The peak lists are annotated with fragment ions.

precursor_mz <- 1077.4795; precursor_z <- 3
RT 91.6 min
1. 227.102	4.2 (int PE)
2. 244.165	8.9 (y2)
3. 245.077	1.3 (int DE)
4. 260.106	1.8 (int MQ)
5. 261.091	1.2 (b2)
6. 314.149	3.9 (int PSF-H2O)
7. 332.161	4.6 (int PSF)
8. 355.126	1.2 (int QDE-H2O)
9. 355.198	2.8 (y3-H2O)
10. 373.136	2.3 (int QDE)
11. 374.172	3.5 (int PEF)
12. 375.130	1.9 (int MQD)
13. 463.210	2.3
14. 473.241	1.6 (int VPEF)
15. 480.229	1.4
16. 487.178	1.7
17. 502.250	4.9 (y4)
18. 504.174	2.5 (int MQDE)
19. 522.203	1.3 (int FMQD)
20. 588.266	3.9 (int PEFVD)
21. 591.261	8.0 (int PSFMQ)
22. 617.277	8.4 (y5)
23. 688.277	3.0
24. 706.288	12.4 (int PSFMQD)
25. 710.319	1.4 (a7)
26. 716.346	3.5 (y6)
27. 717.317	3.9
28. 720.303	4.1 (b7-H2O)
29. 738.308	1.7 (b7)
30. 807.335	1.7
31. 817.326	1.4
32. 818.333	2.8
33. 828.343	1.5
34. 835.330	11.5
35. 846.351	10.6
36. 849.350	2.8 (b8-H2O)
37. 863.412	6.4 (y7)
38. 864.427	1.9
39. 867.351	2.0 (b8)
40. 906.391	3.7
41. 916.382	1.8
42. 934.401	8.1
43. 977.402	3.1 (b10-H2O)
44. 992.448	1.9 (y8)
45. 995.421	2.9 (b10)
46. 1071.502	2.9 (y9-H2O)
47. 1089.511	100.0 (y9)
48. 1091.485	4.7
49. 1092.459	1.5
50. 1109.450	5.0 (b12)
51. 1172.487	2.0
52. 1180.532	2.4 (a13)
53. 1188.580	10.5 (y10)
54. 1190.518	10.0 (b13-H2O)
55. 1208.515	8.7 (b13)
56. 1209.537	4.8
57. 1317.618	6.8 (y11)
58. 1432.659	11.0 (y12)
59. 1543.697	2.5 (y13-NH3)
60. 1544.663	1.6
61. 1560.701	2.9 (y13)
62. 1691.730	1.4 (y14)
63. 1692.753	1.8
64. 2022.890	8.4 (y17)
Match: EMYGSGLEGAGGVPSFMQDEVPEFVDEEPK (99%)
Modified residues: none
Formula: C141H208N32O51S2
Monoisotopic mass: 3229.4108 Da
Precursor error: +1.8 ppm
Bonds covered: 18 of 29
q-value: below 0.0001
Taxon: Sordaria macrospora

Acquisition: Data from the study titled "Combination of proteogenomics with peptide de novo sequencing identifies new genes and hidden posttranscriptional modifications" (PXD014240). The biological material was derived from Sordaria macrospora. Sample conditions: strain: R19027 (wild type); genotype: wild type; genome: PRJNA391581; material: mycelium; time: 7 days; medium: BMM liquid medium; method: trypsin digestion, pH 8. The sample was digested using trypsin.